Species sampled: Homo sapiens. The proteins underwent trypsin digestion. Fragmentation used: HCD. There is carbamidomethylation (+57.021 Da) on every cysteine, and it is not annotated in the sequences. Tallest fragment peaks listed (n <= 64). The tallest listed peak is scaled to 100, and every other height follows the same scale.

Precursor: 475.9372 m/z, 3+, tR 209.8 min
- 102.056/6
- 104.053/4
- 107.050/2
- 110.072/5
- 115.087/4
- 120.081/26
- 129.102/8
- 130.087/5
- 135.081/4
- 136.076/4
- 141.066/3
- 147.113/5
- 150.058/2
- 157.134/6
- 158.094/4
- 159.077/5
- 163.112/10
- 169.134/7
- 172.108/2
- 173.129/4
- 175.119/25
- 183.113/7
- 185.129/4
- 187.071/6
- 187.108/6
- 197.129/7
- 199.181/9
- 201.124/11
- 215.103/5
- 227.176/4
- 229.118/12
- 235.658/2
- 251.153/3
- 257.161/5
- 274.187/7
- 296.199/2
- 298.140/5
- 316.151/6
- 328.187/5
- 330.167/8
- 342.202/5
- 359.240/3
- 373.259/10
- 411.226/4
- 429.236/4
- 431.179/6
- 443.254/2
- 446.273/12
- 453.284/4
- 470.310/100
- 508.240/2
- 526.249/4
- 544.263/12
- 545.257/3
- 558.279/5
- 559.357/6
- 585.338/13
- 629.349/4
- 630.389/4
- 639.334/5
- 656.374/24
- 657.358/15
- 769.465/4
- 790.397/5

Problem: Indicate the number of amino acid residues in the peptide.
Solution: Number of residues: 13.

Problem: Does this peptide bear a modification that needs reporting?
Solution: No.

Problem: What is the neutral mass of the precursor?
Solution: Computed: 1424.790 Da. Method: (m/z − 1.00728) × 3.

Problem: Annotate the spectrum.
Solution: 175.119 y1+ | 274.187 y2+ | 373.259 y3+ | 470.310 y4+ | 235.658 y4++ | 585.338 y5+ | 656.374 y6+ | 769.465 y7+ | 229.118 b2+ | 328.187 b3+ | 429.236 b4+ | 544.263 b5+ | 158.094 y1-NH3+ | 257.161 y2-NH3+ | 453.284 y4-NH3+ | 411.226 b4-H2O+ | 526.249 b5-H2O+ | 639.334 b6-H2O+ | 201.124 a2+ | 157.134 int LA-CO | 159.077 int AD-CO | 169.134 int PV-CO | 185.129 int LA | 187.071 int AD | 187.108 int DV-CO | 197.129 int PV | 199.181 int LL-CO | 215.103 int DV | 227.176 int LL | 296.199 int PVV | 298.140 int DVT-H2O | 316.151 int DVT | 330.167 int TDL | 342.202 int DLL | 431.179 int DVTD | 443.254 int TDLL

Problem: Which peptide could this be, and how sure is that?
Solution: LDVTDLLADPVVR
Probability: 0.99